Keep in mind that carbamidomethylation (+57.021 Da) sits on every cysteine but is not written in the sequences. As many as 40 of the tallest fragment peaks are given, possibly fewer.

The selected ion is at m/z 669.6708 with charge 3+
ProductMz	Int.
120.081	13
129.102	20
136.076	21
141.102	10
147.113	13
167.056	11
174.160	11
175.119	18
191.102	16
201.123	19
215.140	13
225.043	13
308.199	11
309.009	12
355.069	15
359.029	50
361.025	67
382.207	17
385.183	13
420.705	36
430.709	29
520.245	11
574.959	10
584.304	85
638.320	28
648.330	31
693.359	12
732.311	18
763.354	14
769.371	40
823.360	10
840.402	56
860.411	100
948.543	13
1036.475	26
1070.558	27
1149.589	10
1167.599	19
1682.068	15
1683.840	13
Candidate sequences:
  APGVQGQMAPPLPDSEREK, probability 0.90
PTMs: none; Molecular formula: C85H139N25O29S; Precursor mass error: +0.7 ppm; Bond coverage: 7 of 18; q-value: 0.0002; Protein match: Solute carrier family 38 member 10 (SLC38A10, Q9HBR0); Protein positions: 531-549; Protein's organism: Homo sapiens
Fragment assignments: y1 (147.113), y5 (648.330), y6 (763.354), y7 (860.411), y7^2 (430.709), y10 (1167.599), y10^2 (584.304), b7 (638.320), b8 (769.371), b9 (840.402), y1-18 (129.102), y10-18 (1149.589), a2 (141.102), PPL internal (308.199), PGVQ internal (382.207)

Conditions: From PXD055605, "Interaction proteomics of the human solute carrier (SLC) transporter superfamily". The biological material was derived from Homo sapiens. Affinity purification–mass spectrometry map of protein interactors for about 400 human solute carrier transporters, each expressed as a doxycycline-inducible strep-HA-tagged bait in HEK 293 cells. This subset holds two biological replicate pulldowns of a single bait, SLC15A3. Proteolysis: trypsin. Note that the data were acquired on Q Exactive with HCD fragmentation.